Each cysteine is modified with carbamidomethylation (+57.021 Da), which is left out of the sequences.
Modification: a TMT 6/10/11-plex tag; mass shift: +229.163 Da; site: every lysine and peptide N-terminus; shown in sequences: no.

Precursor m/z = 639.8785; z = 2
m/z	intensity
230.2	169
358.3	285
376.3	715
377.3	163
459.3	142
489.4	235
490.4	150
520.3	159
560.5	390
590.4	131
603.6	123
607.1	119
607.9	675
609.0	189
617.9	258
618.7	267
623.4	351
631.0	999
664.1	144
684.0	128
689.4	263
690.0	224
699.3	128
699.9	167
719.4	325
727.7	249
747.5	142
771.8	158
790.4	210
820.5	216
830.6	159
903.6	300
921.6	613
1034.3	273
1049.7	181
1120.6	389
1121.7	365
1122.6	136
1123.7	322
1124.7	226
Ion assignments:
* 376.3 = y1
* 489.4 = y2
* 560.5 = y3
* 689.4 = y4
* 820.5 = y5
* 921.6 = y6
* 358.3 = b1
* 459.3 = b2
* 590.4 = b3
* 719.4 = b4
* 790.4 = b5
* 903.6 = b6
* 631.0 = precursor-18(2+)
* 377.3 = y1 M+1
Best match: QTMEALK - near certain, 99%
Modifications: only the fixed ones
Elemental formula: C50[13C]8H101N11[15N]2O16S
Matched intensity: 46%
Bonds covered: 6 of 6
Protein: Citron Rho-interacting kinase (CIT, O14578)
Location: 1010-1016
Protein's organism: Homo sapiens
Observed mass: 1277.742 Da

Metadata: The sample is from Homo sapiens. Experimental condition: run type: fraction series; strain: Jurkat; material: cells; health: T-cell acute lymphoblastic leukemia cell line; time: 4 hours; tmt channels: vehicle (DMSO) x3, ALV1 1 µM, ALV2 1 µM; fraction: 10. The digesting enzyme was trypsin. Data were collected with CID fragmentation on Orbitrap Fusion Lumos. MS2 resolution: low (0.5 m/z tolerance).